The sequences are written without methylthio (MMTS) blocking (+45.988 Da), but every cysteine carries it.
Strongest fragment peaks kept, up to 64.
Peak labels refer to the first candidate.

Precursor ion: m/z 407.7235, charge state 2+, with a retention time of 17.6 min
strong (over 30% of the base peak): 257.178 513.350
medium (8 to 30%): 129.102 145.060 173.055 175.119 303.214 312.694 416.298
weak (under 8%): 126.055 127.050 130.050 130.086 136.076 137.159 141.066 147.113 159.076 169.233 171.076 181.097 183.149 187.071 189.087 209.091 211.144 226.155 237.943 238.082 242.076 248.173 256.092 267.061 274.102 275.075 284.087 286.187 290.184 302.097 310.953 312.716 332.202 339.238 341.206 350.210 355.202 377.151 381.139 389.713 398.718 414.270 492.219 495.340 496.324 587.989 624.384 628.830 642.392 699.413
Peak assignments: 175.119 [y1+ +R]; 303.214 [y2+ +K]; 416.298 [y3+ +I]; 513.350 [y4+ +P]; 257.178 [y4++]; 642.392 [y5+ +E]; 699.413 [y6+ +G]; 350.210 [y6++]; 173.055 [b2+ +DG]; 302.097 [b3+ +E]; 286.187 [y2-NH3+]; 495.340 [y4-H2O+]; 496.324 [y4-NH3+]; 624.384 [y5-H2O+]; 312.694 [y5-H2O++]; 341.206 [y6-H2O++]; 284.087 [b3-H2O+]; 381.139 [b4-H2O+]; 145.060 [a2+]; 274.102 [a3+]; 398.718 [p-H2O++]; 159.076 [internal GE-CO]; 183.149 [internal PI-CO]; 187.071 [internal GE]; 211.144 [internal PI]; 339.238 [internal PIK]
Proposed peptides:
- DGEPIKR, 0.99
Formula: C34H59N11O12
Calculated mass: 813.4345 Da
Explained intensity: 79%
Bonds covered: 6 of 6
Cleavage: one end was not made by the enzyme
Order not shown by the fragments: none

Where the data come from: Organism: Marchantia polymorpha. Digestion protease: trypsin. Instrument and fragmentation method: Orbitrap Exploris 480, HCD.